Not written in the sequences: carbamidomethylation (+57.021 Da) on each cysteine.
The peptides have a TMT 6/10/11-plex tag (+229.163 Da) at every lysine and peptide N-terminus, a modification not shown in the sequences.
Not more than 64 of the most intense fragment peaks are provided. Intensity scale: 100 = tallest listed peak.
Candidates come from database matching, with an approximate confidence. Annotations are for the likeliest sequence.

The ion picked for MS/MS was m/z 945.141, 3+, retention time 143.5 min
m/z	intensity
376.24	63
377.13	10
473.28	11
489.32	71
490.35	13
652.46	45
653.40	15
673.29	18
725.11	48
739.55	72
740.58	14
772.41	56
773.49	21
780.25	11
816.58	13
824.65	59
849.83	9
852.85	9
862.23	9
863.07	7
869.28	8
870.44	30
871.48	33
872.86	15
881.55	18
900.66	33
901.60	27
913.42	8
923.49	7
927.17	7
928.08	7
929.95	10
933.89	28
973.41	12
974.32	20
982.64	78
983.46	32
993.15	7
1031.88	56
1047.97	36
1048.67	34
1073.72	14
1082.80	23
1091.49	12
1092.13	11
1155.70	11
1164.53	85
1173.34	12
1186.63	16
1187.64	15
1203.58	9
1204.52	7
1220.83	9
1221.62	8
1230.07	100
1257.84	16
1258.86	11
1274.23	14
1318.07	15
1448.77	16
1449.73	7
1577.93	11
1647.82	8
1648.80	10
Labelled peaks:
376.24,y1
489.32,y2
652.46,y3
739.55,y4
870.44,y5
1186.63,y8
1257.84,y9
1031.88,y16++
473.28,b3
673.29,b5
772.41,b6
900.66,b7
1203.58,b10
1448.77,b12
725.11,b12++
1647.82,b14
824.65,b14++
881.55,b15++
982.64,b17++
1047.97,b18++
1091.49,b19++
1173.34,b20++
1230.07,b21++
923.49,y6-H2O
973.41,b17-H2O++
1082.80,b19-H2O++
1220.83,b21-H2O++
377.13,y1 isotope
490.35,y2 isotope
653.40,y3 isotope
740.58,y4 isotope
773.49,b6 isotope
1204.52,b10 isotope
1258.86,y9 isotope
1449.73,b12 isotope
1648.80,b14 isotope
Proposed sequence: SGVSLVQMGDNMQANMAMSYLK (99%)
Modified residues: only the fixed ones; Matched intensity: 69%; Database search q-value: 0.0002; Source protein: Polypyrimidine tract-binding protein 3 (PAPYR_406, A0ABQ8UZY9); Residues: 280-301

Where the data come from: Sampled organism(s): Paratrimastix pyriformis. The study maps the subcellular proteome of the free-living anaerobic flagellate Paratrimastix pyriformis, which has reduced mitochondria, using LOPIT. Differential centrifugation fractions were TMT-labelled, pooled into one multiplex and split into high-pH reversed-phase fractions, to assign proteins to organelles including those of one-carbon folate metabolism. Sample conditions: material: cells; tmt channels: differential centrifugation subcellular fractions (LOPIT). The proteins were cleaved with trypsin. Mass spectrometer: Orbitrap Fusion. Fragmentation method: CID. The fragment scans are low resolution (about ±0.5 m/z).